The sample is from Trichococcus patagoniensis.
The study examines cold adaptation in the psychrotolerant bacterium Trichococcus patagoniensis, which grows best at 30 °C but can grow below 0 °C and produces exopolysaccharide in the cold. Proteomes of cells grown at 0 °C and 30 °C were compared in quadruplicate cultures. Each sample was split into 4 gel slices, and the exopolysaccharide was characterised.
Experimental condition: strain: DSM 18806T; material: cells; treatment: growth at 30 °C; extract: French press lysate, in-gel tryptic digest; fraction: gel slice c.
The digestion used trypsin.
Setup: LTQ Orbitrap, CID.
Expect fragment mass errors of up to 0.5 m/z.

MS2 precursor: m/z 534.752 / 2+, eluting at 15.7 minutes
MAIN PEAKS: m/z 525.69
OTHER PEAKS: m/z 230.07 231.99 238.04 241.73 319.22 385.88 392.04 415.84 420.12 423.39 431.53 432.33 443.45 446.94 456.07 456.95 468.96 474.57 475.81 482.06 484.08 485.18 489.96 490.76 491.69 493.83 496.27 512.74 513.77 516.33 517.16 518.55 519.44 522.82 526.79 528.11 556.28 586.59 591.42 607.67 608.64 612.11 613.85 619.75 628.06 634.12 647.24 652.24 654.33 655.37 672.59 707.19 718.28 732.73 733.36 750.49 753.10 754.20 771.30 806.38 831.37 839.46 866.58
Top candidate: QTEDYISGR (prob. 0.98)
Elemental formula: C44H69N13O18
Explained intensity: 39%
Bonds covered: 3 of 8
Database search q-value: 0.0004
Protein: Phosphate ABC transporter ATP-binding protein (PhoT family) (C8U37_106144, A0A2T5IMF9)
Protein positions: 244-252
Protein's organism: Trichococcus patagoniensis
Neutral mass: 1067.489 Da
Ions assigned: b2 (230.07), y3 (319.22), y4 (432.33), p-18^2+ (525.69), b6-17 (733.36), b6 (750.49), y7 (839.46)